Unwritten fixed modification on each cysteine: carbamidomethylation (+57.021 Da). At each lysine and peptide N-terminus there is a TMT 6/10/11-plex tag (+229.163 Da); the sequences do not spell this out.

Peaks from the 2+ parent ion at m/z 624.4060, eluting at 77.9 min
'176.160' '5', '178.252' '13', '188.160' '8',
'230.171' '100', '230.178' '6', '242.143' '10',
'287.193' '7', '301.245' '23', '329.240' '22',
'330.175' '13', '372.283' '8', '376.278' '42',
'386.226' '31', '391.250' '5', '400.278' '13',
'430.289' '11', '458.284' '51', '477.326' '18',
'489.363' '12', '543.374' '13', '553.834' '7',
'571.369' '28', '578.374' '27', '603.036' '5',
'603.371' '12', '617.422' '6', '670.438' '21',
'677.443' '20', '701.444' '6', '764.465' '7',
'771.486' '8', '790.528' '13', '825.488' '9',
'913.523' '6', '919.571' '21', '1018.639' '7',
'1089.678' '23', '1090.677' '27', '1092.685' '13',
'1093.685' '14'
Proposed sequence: VEIVTTK
Confidence in the match: confident
Close rivals: none in contention
PTMs: only the fixed ones; Theoretical neutral mass: 1246.7902 Da; Error: +5.8 ppm; Explained intensity: 60%; Bond coverage: 6 of 6; Source protein: Uncharacterized protein (Dhaf_2558, B8FV76); Organism: Desulfitobacterium hafniense
What each peak is:
whole tag	230.171
a(1)	301.245
b(1)	329.240
y(1)	376.278
a(2)	430.289
b(2)	458.284
y(2)	477.326
a(3)	543.374
b(3)	571.369
y(3)	578.374
b(4)	670.438
y(4)	677.443
b(5)	771.486
y(5)	790.528
y(6)	919.571

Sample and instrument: Organism of origin: Desulfitobacterium hafniense DCB-2. Experimental condition: strain: DCB-2; material: cells; extract: OFF-Gel peptide fraction; fraction: 07. Cleaved with trypsin. Precursors were fragmented using HCD; instrument: Orbitrap Fusion Lumos.